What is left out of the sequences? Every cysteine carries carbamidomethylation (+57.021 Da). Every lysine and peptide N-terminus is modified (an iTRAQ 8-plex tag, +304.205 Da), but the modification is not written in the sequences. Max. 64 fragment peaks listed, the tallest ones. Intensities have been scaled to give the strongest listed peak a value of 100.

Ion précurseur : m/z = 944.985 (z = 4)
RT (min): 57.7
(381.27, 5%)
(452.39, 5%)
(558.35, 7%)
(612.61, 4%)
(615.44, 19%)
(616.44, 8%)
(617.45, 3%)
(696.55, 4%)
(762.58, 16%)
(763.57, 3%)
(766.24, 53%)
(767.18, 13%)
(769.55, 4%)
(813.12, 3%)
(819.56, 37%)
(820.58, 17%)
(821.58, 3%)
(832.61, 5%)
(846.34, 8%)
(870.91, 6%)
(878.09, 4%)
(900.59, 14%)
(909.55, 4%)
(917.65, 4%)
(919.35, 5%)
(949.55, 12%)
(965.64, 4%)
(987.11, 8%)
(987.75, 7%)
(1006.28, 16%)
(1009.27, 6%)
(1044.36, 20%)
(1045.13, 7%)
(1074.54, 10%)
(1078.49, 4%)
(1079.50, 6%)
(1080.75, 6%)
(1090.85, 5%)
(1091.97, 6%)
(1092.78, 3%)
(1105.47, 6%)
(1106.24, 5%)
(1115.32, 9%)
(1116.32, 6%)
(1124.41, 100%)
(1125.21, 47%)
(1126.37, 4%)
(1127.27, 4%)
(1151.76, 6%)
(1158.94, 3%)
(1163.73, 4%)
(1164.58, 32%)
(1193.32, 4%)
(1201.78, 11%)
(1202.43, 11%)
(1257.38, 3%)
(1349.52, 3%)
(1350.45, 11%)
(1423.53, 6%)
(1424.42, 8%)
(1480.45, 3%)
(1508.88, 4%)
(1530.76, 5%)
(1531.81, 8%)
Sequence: KIIM[Oxidation]IGDGATDM[Oxidation]EACPPADAFIGFGGNVIR (prob. 0.90)
Modifications: oxidation on M4 and oxidation on M12 | Chemical formula: C151[13C]14H266N42[15N]2O50S3 | Calculated monoisotopic mass: 3775.9197 Da | Matched intensity: 47% | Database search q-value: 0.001 | Source protein: Phosphoserine phosphatase (Psph, Q5M819) | Location: 173-202 | Observed mass: 3775.911 Da | Residues the ladder does not order: K1-I5, G6-T10, D11-A14, P16-F21, G26-R30
Fragment matches:
ion	m/z
y5	558.35
y6	615.44
y7	762.58
y8	819.56
y15	1530.76
y15++	766.24
y16++	846.34
b5++	612.61
b10++	813.12
b14++	1044.36
b15++	1124.41
b21++	1423.53
b2-H2O	832.61
b15-H2O++	1115.32
y6 13C	616.44
y7 13C	763.57
y8 13C	820.58

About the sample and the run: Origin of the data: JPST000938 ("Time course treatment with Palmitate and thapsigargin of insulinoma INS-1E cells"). The sample under study is from Rattus rattus. Sample conditions: material: INS-1E insulinoma cells; strain: INS-1E. Enzyme used for proteolysis: trypsin. Fragment spectra were generated by CID and measured on LTQ Orbitrap Velos. Fragment masses are of low resolution, good to about 0.5 m/z.